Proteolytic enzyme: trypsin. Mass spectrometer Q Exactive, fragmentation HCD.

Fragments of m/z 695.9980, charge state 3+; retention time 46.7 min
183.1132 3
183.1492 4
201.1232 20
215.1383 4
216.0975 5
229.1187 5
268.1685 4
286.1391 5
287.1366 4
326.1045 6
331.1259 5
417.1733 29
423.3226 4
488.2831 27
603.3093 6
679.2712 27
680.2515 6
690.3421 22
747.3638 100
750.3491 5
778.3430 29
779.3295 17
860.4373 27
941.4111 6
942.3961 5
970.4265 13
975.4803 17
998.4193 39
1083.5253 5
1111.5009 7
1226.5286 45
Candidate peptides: {"DDRYEVYGLDIGSDAIER": "99%"}
Modifications: none
Chemical formula: C89H136N24O34
Calculated mass: 2084.9651 Da
Precursor error: +3.4 ppm
Explained intensity: 80%
Cleavages seen: 10 of 17
Observed mass: 2084.972 Da
Residues the ladder does not order: D1-E5, A15-R18
Assigned peaks:
ion	m/z
int EV-CO	201.1232
int EV	229.1187
int GLD	286.1391
y2-NH3	287.1366
b5-H2O^2+	331.1259
y4	488.2831
y5	603.3093
b5	679.2712
y6	690.3421
y7	747.3638
b6	778.3430
y8	860.4373
b7	941.4111
a8	970.4265
y9	975.4803
b8	998.4193
b9	1111.5009
b10	1226.5286